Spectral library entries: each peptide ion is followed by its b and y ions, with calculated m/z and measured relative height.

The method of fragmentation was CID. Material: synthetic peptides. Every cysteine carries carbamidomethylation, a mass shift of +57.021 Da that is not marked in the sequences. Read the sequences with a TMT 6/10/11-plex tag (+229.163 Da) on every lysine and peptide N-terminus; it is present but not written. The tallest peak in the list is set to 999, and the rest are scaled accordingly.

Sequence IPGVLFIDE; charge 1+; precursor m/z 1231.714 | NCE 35
- m=343.25;h=10 "b1"
- m=497.33;h=30 "b3"
- m=523.24;h=10 "y4"
- m=596.40;h=120 "b4"
- m=636.32;h=20 "y5"
- m=709.48;h=180 "b5"
- m=856.55;h=300 "b6"
- m=889.47;h=999 "y8"
- m=969.63;h=340 "b7"
- m=1084.66;h=599 "b8"

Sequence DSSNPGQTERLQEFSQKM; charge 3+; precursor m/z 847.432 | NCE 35
- m=345.20;h=220 "b1"
- m=432.23;h=70 "b2"
- m=499.76;h=20 "y6(2+)"
- m=507.32;h=160 "y2"
- m=519.26;h=110 "b3"
- m=620.33;h=10 "y8(2+)"
- m=633.30;h=719 "b4"
- m=635.37;h=130 "y3"
- m=651.32;h=210 "b10(2+)"
- m=698.38;h=529 "y9(2+)"
- m=707.86;h=70 "b11(2+)"
- m=722.41;h=280 "y4"
- m=730.36;h=50 "b5"
- m=762.91;h=100 "y10(2+)"
- m=771.89;h=170 "b12(2+)"
- m=787.38;h=110 "b6"
- m=813.43;h=130 "y11(2+)"
- m=836.41;h=150 "b13(2+)"
- m=869.48;h=470 "y5"
- m=877.46;h=30 "y12(2+)"
- m=905.97;h=80 "y13(2+)"
- m=909.94;h=160 "b14(2+)"
- m=915.44;h=190 "b7"
- m=953.46;h=100 "b15(2+)"
- m=954.50;h=969 "y14(2+)"
- m=998.52;h=230 "y6"
- m=1011.52;h=190 "y15(2+)"
- m=1016.48;h=80 "b8"
- m=1017.49;h=200 "b16(2+)"
- m=1055.03;h=240 "y16(2+)"
- m=1098.55;h=999 "y17(2+)"
- m=1126.58;h=200 "y7"
- m=1145.53;h=200 "b9"
- m=1196.12;h=10 "b17(2+)"
- m=1239.66;h=190 "y8"
- m=1301.63;h=10 "b10"
- m=1395.76;h=20 "y9"
- m=1414.71;h=10 "b11"
- m=1542.77;h=10 "b12"
- m=1671.81;h=30 "b13"
- m=1753.91;h=20 "y12"
- m=1818.88;h=10 "b14"

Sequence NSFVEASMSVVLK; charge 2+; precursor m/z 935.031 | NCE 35
- m=344.21;h=220 "b1"
- m=376.28;h=999 "y1"
- m=431.25;h=200 "b2"
- m=453.29;h=30 "y6(2+)"
- m=489.36;h=539 "y2"
- m=496.80;h=20 "y7(2+)"
- m=578.31;h=390 "b3"
- m=588.43;h=539 "y3"
- m=646.38;h=40 "y10(2+)"
- m=677.38;h=539 "b4"
- m=687.50;h=130 "y4"
- m=719.91;h=20 "y11(2+)"
- m=763.43;h=40 "y12(2+)"
- m=774.53;h=290 "y5"
- m=806.42;h=919 "b5"
- m=877.46;h=849 "b6"
- m=905.57;h=210 "y6"
- m=964.49;h=310 "b7"
- m=992.60;h=609 "y7"
- m=1063.64;h=589 "y8"
- m=1095.53;h=130 "b8"
- m=1182.57;h=230 "b9"
- m=1192.68;h=619 "y9"
- m=1281.63;h=110 "b10"
- m=1291.75;h=330 "y10"
- m=1380.70;h=579 "b11"
- m=1438.82;h=80 "y11"
- m=1493.79;h=569 "b12"
- m=1525.85;h=849 "y12"

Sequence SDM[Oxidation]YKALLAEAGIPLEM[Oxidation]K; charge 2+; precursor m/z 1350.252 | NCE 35
- m=798.94;h=749 "b10(2+)"
- m=862.49;h=874 "y5"
- m=1032.60;h=125 "y7"
- m=1103.63;h=250 "y8"
- m=1134.64;h=250 "y16(2+)"
- m=1232.68;h=125 "y9"
- m=1283.71;h=125 "b7"
- m=1303.71;h=250 "y10"
- m=1396.79;h=250 "b8"
- m=1416.80;h=125 "y11"
- m=1467.83;h=250 "b9"
- m=1596.87;h=250 "b10"
- m=1667.91;h=125 "b11"
- m=1724.93;h=125 "b12"
- m=1838.01;h=999 "b13"

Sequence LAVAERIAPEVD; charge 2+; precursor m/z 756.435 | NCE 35
- m=343.25;h=90 "b1"
- m=414.29;h=120 "b2"
- m=435.27;h=100 "b6(2+)"
- m=459.21;h=90 "y4"
- m=491.82;h=40 "b7(2+)"
- m=513.36;h=130 "b3"
- m=527.33;h=140 "b8(2+)"
- m=530.25;h=20 "y5"
- m=575.86;h=50 "b9(2+)"
- m=584.40;h=70 "b4"
- m=585.31;h=20 "y11(2+)"
- m=640.38;h=999 "b10(2+)"
- m=689.92;h=549 "b11(2+)"
- m=713.44;h=110 "b5"
- m=799.43;h=100 "y7"
- m=869.54;h=40 "b6"
- m=928.47;h=30 "y8"
- m=982.62;h=30 "b7"
- m=999.51;h=130 "y9"
- m=1053.66;h=210 "b8"
- m=1098.58;h=120 "y10"
- m=1169.62;h=210 "y11"
- m=1279.76;h=20 "b10"

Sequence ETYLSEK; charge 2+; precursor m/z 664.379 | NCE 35
- m=359.21;h=589 "b1"
- m=376.28;h=679 "y1"
- m=460.26;h=410 "b2"
- m=485.28;h=10 "y6(2+)"
- m=505.32;h=250 "y2"
- m=592.35;h=999 "y3"
- m=623.32;h=619 "b3"
- m=705.43;h=689 "y4"
- m=736.41;h=629 "b4"
- m=823.44;h=250 "b5"
- m=868.50;h=579 "y5"
- m=952.48;h=509 "b6"
- m=969.55;h=899 "y6"